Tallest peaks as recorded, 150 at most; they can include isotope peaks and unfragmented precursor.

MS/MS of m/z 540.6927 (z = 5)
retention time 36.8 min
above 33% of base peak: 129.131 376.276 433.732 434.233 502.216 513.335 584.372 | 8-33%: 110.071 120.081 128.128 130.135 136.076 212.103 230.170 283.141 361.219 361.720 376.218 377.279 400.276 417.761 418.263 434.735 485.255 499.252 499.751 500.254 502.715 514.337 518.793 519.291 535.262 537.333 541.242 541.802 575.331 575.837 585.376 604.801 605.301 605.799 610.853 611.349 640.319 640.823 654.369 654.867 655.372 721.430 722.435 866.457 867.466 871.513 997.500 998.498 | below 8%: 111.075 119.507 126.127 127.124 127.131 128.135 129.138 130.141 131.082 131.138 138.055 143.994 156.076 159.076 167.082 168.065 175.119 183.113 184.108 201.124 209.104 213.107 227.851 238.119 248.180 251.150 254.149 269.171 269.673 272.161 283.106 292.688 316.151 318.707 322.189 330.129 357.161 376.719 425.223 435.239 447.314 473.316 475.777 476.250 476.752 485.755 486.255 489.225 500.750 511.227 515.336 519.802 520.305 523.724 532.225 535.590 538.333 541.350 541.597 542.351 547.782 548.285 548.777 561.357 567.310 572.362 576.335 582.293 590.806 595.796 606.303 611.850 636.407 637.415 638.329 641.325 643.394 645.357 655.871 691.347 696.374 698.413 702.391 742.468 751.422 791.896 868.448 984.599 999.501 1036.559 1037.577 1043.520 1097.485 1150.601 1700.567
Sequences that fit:
  (tmt)-VAHVDDMPNALSALSDLHAHK(tmt), probability 0.99
Bonds covered: 18 of 20; Observed mass: 2698.427 Da; Specificity: one end was not made by the enzyme; Order taken from the database: V1-A2, S15-D16
Identified fragments: 376.276 (y1 +K(tmt)), 513.335 (y2 +H), 584.372 (y3 +A), 292.688 (y3^2), 721.430 (y4 +H), 361.219 (y4^2), 417.761 (y5^2 +L), 518.793 (y7^2 +SD), 575.331 (y8^2 +L), 610.853 (y9^2 +A), 654.369 (y10^2 +S), 1150.601 (y19^2), 400.276 (b2 +(tmt)-VA), 537.333 (b3 +H), 269.171 (b3^2), 636.407 (b4 +V), 318.707 (b4^2), 751.422 (b5 +D), 376.218 (b5^2), 866.457 (b6 +D), 433.732 (b6^2), 997.500 (b7 +M), 499.252 (b7^2), 547.782 (b8^2 +P), 604.801 (b9^2 +N), 640.319 (b10^2 +A), 645.357 (y10-H2O^2), 702.391 (y11-NH3^2), 595.796 (b9-H2O^2), 131.082 (int(SA-CO)), 159.076 (int(SA)), 183.113 (int(LS-H2O)), 184.108 (int(PN-CO)), 201.124 (int(LS)), 209.104 (int(AH)), 212.103 (int(PN)), 251.150 (int(LH)), 254.149 (int(ALS-H2O)), 272.161 (int(ALS)), 283.141 (int(PNA)), 316.151 (int(LSD)), 322.189 (int(LHA)), 330.129 (int(VDD)), 110.071 (H immonium), 230.170 (tag ion), 126.127 (reporter ion), 127.124 (reporter ion), 127.131 (reporter ion), 128.128 (reporter ion), 128.135 (reporter ion), 129.131 (reporter ion), 129.138 (reporter ion), 130.135 (reporter ion), 130.141 (reporter ion), 131.138 (reporter ion), 111.075 (H immonium isotope), 213.107 (int(PN) isotope), 269.673 (b3^2 isotope), 361.720 (y4^2 isotope), 376.719 (b5^2 isotope), 377.279 (y1 isotope), 418.263 (y5^2 isotope), 434.233 (b6^2 isotope), 434.735 (b6^2 2nd isotope), 435.239 (b6^2 3rd isotope), 499.751 (b7^2 isotope), 500.254 (b7^2 2nd isotope), 514.337 (y2 isotope), 515.336 (y2 2nd isotope), 519.291 (y7^2 isotope), 538.333 (b3 isotope), 548.285 (b8^2 isotope), 575.837 (y8^2 isotope), 576.335 (y8^2 2nd isotope), 585.376 (y3 isotope), 605.301 (b9^2 isotope), 605.799 (b9^2 2nd isotope), 606.303 (b9^2 3rd isotope), 640.823 (b10^2 isotope), 641.325 (b10^2 2nd isotope), 654.867 (y10^2 isotope), 655.372 (y10^2 2nd isotope), 655.871 (y10^2 3rd isotope), 722.435 (y4 isotope), 867.466 (b6 isotope), 998.498 (b7 isotope), 999.501 (b7 2nd isotope)

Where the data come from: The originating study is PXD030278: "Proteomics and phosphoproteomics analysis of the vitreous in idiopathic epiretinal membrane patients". Sample: Homo sapiens. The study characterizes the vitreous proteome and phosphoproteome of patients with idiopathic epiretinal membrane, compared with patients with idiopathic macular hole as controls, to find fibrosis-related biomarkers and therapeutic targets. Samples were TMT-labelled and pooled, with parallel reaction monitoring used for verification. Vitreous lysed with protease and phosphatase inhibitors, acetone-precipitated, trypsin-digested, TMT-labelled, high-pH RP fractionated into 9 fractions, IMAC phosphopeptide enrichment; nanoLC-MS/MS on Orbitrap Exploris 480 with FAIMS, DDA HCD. Conditions of this sample: material: vitreous humor. Enzyme: trypsin. Instrument and fragmentation method: Orbitrap Exploris 480, HCD.